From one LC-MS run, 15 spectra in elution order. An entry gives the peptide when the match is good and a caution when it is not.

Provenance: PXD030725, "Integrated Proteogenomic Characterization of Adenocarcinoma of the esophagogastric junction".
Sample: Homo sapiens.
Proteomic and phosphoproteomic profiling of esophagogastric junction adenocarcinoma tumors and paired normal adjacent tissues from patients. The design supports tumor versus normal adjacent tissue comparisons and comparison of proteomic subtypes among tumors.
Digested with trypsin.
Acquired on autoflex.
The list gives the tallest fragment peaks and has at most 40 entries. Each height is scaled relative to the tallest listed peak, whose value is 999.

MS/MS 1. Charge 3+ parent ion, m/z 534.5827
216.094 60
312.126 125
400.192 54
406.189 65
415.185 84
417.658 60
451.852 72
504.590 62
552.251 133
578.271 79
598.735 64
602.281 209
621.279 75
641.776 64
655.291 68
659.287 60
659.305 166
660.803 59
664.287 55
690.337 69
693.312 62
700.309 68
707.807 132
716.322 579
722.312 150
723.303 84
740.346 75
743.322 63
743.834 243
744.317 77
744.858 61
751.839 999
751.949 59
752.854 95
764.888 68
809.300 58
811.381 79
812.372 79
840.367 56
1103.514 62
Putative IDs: unknown

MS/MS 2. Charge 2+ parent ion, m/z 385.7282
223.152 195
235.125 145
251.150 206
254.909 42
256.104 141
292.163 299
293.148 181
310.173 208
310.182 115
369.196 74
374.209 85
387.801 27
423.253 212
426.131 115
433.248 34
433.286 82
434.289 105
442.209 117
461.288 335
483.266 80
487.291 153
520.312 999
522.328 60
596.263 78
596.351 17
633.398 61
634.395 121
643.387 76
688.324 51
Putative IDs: unassigned

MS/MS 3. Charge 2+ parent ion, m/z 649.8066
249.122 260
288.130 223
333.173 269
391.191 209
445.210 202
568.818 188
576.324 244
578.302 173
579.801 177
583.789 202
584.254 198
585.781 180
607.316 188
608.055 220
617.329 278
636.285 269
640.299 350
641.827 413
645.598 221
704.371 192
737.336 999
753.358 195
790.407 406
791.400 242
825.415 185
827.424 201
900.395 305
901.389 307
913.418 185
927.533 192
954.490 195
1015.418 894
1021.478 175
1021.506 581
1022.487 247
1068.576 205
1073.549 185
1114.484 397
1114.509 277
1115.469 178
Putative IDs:
1. ALVDYTSDSAEK (confidence 90%)
Monoisotopic mass: 1297.6038 Da
Labelled peaks: 737.336 is y7; 1015.418 is y9; 1114.484 is y10; 900.395 is y8; 636.285 is y6

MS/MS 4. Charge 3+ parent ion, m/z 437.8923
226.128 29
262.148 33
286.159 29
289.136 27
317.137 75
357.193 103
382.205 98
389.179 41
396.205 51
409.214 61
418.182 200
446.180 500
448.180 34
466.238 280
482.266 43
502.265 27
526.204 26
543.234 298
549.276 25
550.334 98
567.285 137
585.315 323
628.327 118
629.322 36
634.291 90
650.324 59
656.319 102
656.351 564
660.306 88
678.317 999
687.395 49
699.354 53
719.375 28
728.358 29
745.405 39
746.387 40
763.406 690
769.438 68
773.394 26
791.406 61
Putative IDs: none found

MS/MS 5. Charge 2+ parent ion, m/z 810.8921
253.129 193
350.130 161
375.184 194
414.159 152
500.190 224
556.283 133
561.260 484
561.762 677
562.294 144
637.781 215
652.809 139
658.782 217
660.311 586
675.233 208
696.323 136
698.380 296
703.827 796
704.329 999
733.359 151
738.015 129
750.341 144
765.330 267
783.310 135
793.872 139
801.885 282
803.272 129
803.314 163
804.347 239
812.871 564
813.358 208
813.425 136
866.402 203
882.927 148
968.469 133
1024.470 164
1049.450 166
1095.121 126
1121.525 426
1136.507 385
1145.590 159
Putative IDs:
1. TLSPTPSAEGYQDVR (confidence 85%)
Monoisotopic mass: 1619.7791 Da
Labelled peaks: 704.329 is y13²⁺ iso1; 703.827 is y13²⁺; 660.311 is y12²⁺; 561.260 is y10²⁺; 1121.525 is y10; 801.885 is prec-H2O²⁺; 866.402 is y7; 1024.470 is y9

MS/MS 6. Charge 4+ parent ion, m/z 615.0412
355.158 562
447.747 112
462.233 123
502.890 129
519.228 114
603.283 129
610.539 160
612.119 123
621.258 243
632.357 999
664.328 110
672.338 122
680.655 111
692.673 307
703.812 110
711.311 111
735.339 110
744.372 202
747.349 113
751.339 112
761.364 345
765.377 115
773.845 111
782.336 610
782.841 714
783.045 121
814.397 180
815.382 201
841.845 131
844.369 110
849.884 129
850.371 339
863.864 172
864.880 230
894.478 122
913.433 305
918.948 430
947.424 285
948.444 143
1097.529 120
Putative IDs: unassigned

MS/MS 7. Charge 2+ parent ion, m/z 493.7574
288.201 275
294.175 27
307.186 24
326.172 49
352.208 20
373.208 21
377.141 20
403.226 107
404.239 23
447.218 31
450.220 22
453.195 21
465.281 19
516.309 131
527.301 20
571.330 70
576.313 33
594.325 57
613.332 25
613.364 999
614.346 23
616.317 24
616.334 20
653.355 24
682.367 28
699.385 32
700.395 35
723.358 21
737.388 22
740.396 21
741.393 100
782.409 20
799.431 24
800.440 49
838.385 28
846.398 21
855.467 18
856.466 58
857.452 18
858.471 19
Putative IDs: no reliable match

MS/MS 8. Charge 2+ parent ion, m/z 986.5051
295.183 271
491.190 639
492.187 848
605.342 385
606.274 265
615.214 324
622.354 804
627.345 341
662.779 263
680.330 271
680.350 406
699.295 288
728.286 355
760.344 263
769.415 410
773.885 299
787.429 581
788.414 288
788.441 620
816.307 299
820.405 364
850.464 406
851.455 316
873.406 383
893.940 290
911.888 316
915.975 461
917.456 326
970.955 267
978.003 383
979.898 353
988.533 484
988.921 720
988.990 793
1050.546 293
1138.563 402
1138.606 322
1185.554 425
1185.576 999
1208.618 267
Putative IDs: unknown

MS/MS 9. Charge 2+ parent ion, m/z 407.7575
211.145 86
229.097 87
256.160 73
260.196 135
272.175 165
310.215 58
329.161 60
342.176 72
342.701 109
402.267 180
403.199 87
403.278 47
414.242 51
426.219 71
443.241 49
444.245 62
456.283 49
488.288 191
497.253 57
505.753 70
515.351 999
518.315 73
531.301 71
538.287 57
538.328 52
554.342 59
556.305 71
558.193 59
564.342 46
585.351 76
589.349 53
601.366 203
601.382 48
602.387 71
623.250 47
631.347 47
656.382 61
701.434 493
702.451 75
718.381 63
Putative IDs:
1. LWLAALK (confidence 70%)
Labelled peaks: 515.351 is y5; 701.434 is y6; 402.267 is y4; 272.175 is a2; 260.196 is y2; 342.701 is y6-NH3²⁺

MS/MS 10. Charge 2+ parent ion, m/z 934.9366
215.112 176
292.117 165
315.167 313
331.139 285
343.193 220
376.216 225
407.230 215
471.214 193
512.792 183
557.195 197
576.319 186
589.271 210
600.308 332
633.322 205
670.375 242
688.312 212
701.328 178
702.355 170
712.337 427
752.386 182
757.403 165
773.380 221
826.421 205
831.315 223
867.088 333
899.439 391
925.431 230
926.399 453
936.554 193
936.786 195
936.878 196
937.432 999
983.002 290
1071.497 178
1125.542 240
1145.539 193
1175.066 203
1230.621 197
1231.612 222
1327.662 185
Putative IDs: unidentified

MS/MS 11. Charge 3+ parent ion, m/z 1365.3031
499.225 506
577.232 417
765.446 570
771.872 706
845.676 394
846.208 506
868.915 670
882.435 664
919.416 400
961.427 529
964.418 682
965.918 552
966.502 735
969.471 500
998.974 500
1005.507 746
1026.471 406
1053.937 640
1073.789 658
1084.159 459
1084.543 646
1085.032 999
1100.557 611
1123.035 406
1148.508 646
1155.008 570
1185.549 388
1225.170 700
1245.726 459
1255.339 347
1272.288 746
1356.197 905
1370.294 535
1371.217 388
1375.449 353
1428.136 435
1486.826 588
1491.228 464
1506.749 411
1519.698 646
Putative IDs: not identified

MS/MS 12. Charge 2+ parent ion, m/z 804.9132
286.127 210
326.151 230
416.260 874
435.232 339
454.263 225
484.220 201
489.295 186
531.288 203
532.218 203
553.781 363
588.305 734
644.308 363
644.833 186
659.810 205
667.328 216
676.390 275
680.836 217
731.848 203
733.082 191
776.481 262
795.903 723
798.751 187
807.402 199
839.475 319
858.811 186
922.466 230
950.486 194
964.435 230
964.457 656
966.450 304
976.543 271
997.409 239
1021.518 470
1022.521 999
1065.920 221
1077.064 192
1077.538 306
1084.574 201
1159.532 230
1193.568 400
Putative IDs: no reliable match

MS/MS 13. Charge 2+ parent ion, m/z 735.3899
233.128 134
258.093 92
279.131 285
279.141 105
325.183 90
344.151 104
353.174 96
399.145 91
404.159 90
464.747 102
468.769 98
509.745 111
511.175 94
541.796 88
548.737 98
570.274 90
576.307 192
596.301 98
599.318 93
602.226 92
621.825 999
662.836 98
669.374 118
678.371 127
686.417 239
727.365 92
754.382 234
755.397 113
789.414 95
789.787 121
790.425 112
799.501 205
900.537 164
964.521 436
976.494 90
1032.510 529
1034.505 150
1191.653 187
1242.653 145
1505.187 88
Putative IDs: none found

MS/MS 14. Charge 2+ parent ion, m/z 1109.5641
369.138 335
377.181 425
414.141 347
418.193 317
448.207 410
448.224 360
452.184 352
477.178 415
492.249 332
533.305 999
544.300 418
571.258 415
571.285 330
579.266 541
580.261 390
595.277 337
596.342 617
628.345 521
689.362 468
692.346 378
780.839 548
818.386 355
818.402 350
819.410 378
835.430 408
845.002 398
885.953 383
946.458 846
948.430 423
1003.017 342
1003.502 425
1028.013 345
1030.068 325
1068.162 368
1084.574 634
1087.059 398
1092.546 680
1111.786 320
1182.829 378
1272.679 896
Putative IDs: no peptide assigned

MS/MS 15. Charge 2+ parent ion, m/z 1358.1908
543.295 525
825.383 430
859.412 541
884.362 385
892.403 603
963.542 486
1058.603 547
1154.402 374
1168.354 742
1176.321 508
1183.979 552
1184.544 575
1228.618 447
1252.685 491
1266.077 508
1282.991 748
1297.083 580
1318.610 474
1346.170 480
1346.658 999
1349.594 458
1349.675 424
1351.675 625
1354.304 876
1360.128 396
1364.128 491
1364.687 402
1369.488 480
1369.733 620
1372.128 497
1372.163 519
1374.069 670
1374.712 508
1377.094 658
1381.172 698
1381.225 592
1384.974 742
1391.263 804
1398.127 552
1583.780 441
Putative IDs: not identified